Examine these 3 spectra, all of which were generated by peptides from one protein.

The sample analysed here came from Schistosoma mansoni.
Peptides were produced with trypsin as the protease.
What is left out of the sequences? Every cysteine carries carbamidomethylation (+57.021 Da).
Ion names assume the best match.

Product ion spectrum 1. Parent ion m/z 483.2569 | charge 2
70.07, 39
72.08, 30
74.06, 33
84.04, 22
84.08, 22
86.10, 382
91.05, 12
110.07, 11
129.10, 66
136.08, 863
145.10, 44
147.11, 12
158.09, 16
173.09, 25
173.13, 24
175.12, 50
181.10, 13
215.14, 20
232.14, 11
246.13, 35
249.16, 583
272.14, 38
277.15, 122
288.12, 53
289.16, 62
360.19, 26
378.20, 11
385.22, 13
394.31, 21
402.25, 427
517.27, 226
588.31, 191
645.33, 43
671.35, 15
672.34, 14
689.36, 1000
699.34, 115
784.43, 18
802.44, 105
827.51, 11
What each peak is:
175.12 → y1
232.14 → y2
289.16 → y3
402.25 → y4
517.27 → y5
588.31 → y6
689.36 → y7
802.44 → y8
277.15 → b2
378.20 → b3
158.09 → y1-17
272.14 → y3-17
385.22 → y4-17
671.35 → y7-18
672.34 → y7-17
784.43 → y8-18
360.19 → b3-18
249.16 → a2
145.10 → int. TA-28
173.09 → int. TA
215.14 → int. LT
288.12 → int. TAD
74.06 → imm. T
86.10 → imm. L/I
136.08 → imm. Y
Peptide call: YLTADLGGR
Estimated confidence: 0.99

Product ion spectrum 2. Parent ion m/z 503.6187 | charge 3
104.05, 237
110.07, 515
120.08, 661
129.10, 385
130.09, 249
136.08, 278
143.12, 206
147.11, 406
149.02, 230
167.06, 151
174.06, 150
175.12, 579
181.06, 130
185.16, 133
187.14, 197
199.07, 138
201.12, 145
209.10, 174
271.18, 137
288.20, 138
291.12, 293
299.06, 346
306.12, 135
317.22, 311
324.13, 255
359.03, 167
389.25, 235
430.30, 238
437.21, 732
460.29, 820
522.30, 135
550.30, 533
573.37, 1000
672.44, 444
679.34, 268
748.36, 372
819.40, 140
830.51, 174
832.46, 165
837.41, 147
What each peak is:
175.12 → y1
288.20 → y2
389.25 → y3
460.29 → y4
573.37 → y5
672.44 → y6
830.51 → y8
209.10 → b2
324.13 → b3
437.21 → b4
550.30 → b5
679.34 → b6
837.41 → b8
271.18 → y2-17
306.12 → b3-18
748.36 → b7-18
819.40 → b8-18
522.30 → a5
110.07 → imm. H
Peptide call: HADLIESAVLATIR
Estimated confidence: 0.99

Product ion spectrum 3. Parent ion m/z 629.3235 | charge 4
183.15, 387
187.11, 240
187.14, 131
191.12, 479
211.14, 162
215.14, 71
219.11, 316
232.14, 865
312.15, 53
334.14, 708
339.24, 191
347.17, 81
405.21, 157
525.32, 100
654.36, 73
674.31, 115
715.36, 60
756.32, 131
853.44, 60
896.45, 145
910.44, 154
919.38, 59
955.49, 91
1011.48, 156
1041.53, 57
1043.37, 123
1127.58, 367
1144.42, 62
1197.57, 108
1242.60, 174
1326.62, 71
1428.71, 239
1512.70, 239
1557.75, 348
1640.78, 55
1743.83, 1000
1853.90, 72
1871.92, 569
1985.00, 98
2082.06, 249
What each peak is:
232.14 → y2
347.17 → y3
674.31 → y6
1127.58 → y10
1242.60 → y11
1428.71 → y13
1557.75 → y14
1743.83 → y15
1871.92 → y16
1985.00 → y17
2082.06 → y18
1041.53 → y18(2+)
219.11 → b2
334.14 → b3
910.44 → y8-17
1011.48 → y9-17
1853.90 → y16-18
191.12 → a2
183.15 → int. PI-28
187.11 → int. SV
211.14 → int. PI
312.15 → int. DVP
339.24 → int. PIK
525.32 → int. PIKW
654.36 → int. PIKWE
Peptide call: FADVPIKWESVDVTPRPTEDGR
Estimated confidence: 0.99

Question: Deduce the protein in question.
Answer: Isocitrate dehydrogenase [NAD] subunit, mitochondrial (A0A3Q0KUU4).

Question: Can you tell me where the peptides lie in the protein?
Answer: FADVPIKWESVDVTPRPTEDGR (48-69), HADLIESAVLATIR (314-327), YLTADLGGR (331-339).

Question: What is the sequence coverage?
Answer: Covered residues: 45/360 (12%).